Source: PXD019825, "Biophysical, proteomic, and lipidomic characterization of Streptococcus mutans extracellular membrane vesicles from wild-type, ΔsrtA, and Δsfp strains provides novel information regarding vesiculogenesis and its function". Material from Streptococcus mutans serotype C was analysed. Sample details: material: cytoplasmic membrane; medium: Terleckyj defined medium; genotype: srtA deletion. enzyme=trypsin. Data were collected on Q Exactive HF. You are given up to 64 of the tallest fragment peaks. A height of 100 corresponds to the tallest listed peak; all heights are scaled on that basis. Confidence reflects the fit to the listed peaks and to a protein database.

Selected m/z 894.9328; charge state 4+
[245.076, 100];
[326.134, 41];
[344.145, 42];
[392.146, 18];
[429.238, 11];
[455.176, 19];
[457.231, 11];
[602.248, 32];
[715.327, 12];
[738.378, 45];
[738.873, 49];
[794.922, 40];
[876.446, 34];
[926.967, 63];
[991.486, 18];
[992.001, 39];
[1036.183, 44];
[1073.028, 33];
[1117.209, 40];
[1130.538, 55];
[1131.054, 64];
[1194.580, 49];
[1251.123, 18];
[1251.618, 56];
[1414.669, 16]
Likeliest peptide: EVDEFLDDIIKDYETYISTIEELRQENTR
Match probability: 90%
Modified residues: none
Monoisotopic mass: 3575.7155 Da
Precursor error: -3.7 ppm
Bonds covered: 10 of 28
Source protein: Cell cycle protein GpsB (gpsB, Q8DVL1)
Taxon: Streptococcus mutans
Precursor neutral mass: 3575.702 Da
Order taken from the database: E1-D3, E4-I9, S18-R29
Assigned peaks:
* 245.08 = int DE
* 326.13 = b3-H2O
* 344.15 = b3
* 392.15 = int DEF
* 455.18 = b4-H2O
* 457.23 = int LDDI
* 602.25 = b5-H2O
* 715.33 = b6-H2O
* 738.38 = y12 2+
* 738.87 = y12 2+ isotope
* 794.92 = y13 2+
* 876.45 = y14 2+
* 926.97 = y15 2+
* 991.49 = y16 2+
* 1073.03 = y17 2+
* 1130.54 = y18 2+
* 1194.58 = y19 2+
* 1251.12 = y20 2+
* 1414.67 = b12-H2O